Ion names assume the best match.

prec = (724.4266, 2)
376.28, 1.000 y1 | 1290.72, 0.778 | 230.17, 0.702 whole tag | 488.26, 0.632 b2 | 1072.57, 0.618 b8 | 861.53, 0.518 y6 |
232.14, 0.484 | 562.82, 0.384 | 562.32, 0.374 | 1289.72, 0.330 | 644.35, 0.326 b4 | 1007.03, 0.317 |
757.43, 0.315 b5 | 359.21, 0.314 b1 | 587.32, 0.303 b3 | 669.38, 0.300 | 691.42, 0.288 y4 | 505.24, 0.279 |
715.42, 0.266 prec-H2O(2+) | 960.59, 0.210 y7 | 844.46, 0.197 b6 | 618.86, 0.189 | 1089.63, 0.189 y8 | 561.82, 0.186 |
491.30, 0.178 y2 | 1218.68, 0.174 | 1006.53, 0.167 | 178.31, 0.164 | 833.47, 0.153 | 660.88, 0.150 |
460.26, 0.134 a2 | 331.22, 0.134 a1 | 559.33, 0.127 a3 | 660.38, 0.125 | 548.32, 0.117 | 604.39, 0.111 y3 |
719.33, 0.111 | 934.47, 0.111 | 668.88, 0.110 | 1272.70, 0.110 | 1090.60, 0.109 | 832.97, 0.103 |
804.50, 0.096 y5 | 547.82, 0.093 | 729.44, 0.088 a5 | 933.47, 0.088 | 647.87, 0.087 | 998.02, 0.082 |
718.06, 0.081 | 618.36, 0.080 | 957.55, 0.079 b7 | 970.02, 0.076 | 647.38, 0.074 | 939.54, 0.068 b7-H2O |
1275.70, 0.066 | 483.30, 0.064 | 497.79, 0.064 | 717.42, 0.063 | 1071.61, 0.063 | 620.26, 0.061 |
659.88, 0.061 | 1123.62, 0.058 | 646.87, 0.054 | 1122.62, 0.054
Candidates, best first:
* (+229.16)-EEVGLSLDK(+229.16) (confidence 0.99)
Modifications: a TMT 6/10/11-plex tag on the N-terminus and a TMT 6/10/11-plex tag on K9; Formula: C58[13C]8H112N12[15N]2O21; Calculated monoisotopic mass: 1446.8336 Da; Precursor mass error: +3.5 ppm; Explained intensity: 51%; Cleavages seen: 8 of 8; Observed mass: 1446.839 Da; Order not shown by the fragments: none

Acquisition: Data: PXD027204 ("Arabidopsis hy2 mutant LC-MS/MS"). Sample species: Arabidopsis thaliana. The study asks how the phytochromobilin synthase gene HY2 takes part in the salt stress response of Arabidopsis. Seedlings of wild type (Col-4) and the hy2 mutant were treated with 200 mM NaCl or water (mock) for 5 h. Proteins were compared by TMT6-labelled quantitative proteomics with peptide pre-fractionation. Recorded for this sample: strain: Col-4; material: seedlings; genotype: wild type; medium: half-strength Murashige and Skoog, 1% sucrose, agar; fraction: 5. Proteins were cut into peptides with trypsin. Setup: Orbitrap Fusion Lumos, HCD.